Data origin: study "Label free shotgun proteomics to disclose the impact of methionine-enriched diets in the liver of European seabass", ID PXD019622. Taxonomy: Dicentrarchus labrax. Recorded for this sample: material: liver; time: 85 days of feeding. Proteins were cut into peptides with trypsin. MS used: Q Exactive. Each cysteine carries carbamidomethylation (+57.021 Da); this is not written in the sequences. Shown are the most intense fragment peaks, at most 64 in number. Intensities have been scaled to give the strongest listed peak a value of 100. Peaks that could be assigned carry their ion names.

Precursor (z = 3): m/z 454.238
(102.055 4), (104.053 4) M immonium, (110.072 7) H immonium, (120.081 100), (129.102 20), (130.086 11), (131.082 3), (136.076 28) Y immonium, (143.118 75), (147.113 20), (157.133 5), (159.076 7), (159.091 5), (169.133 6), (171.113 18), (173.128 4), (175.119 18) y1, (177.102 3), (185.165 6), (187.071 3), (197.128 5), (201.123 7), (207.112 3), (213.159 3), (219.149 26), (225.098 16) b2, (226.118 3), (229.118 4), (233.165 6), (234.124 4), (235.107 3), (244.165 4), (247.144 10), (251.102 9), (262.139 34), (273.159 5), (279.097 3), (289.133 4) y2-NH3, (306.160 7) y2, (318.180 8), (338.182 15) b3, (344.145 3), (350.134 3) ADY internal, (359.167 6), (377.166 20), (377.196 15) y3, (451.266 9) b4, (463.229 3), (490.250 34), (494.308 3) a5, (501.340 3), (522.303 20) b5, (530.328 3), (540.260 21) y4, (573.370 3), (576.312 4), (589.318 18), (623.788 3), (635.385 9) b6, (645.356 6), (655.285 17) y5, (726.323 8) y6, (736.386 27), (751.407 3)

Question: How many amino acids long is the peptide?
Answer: It has 12 residues.

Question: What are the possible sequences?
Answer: SHILALADYAMR (very strong)